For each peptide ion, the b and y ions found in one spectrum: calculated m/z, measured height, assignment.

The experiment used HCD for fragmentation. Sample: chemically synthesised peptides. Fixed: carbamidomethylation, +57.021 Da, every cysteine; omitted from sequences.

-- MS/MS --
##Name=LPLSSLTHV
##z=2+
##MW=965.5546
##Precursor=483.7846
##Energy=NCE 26
m/z|Relative intensity|annotation
211.144|190|b2
255.145|60|y2
324.228|30|b3
356.193|30|y3
378.716|10|y7++
411.260|30|b4
425.245|50|b8++
427.243|999|y8++
469.277|20|y4
556.309|60|y5
643.341|300|y6
756.425|250|y7
853.478|130|y8

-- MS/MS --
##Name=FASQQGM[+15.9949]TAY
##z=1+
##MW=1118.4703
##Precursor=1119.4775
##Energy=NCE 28
m/z|Relative intensity|annotation
182.081|80|y1
219.113|240|b2
306.145|130|b3
354.166|130|y3
434.203|270|b4
501.201|230|y4
562.262|999|b5
619.283|420|b6
686.281|649|y6
766.319|529|b7
814.340|350|y7
867.367|400|b8
901.372|420|y8
938.404|729|b9

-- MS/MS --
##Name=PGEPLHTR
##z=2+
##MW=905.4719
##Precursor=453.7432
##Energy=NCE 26
m/z|Relative intensity|annotation
155.081|200|b2
175.119|120|y1
276.167|70|y2
284.124|609|b3
312.185|120|y5++
376.706|40|y6++
405.217|90|y7++
413.226|100|y3
623.362|999|y5
752.405|120|y6
809.426|320|y7

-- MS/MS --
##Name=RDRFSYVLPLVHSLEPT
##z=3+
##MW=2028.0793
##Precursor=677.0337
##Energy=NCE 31
m/z|Relative intensity|annotation
120.066|172|y1
217.118|999|y2
272.135|30|b2
342.172|101|y6++
346.161|30|y3
462.738|40|b7++
519.280|121|b8++
567.806|20|b9++
624.348|192|b10++
673.883|514|b11++
683.336|30|y6
742.412|161|b12++
785.928|172|b13++
842.470|161|b14++
895.488|71|y8
906.991|686|b15++
992.541|30|y9

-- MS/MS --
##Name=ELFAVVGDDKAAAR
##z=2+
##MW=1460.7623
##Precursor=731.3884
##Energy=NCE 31
m/z|Relative intensity|annotation
175.119|110|y1
243.134|340|b2
246.156|40|y2
317.193|40|y3
388.230|50|y4
390.202|310|b3
402.204|50|y8++
451.738|150|y9++
461.239|340|b4
501.272|140|y10++
516.325|180|y5
536.791|160|y11++
560.308|170|b5
610.325|350|y12++
631.352|160|y6
659.376|40|b6
666.867|40|y13++
746.379|140|y7
803.401|879|y8
902.469|999|y9
1001.537|370|y10
1072.575|260|y11
1219.643|140|y12

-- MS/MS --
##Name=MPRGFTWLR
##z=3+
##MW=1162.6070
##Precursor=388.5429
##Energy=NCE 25
m/z|Relative intensity|annotation
175.119|40|y1
288.169|10|y4++
288.203|70|y2
468.264|10|y7++
474.282|90|y3
516.791|999|y8++
575.330|30|y4
589.292|30|b5
690.339|20|b6
779.420|20|y6

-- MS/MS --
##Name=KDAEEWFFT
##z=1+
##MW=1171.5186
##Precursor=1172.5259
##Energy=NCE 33
m/z|Relative intensity|annotation
244.129|539|b2
267.134|70|y2
315.166|250|b3
414.202|20|y3
444.209|410|b4
573.251|829|b5
600.282|30|y4
759.331|939|b6
906.399|999|b7
1053.468|400|b8

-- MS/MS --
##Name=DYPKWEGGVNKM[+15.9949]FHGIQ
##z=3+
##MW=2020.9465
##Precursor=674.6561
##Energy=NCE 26
m/z|Relative intensity|annotation
147.076|725|y1
260.160|129|y2
279.098|177|b2
317.182|81|y3
438.723|32|y7++
454.241|113|y4
495.745|97|y8++
545.279|48|y9++
601.309|64|y5
602.301|177|y11++
666.822|97|y12++
690.325|48|b5
748.345|113|y6
759.862|451|y13++
819.367|64|b6
823.909|209|y14++
853.393|209|b14++
872.435|999|y15++
876.440|64|y7
881.904|113|b15++
933.410|81|b8
938.446|193|b16++
990.483|48|y8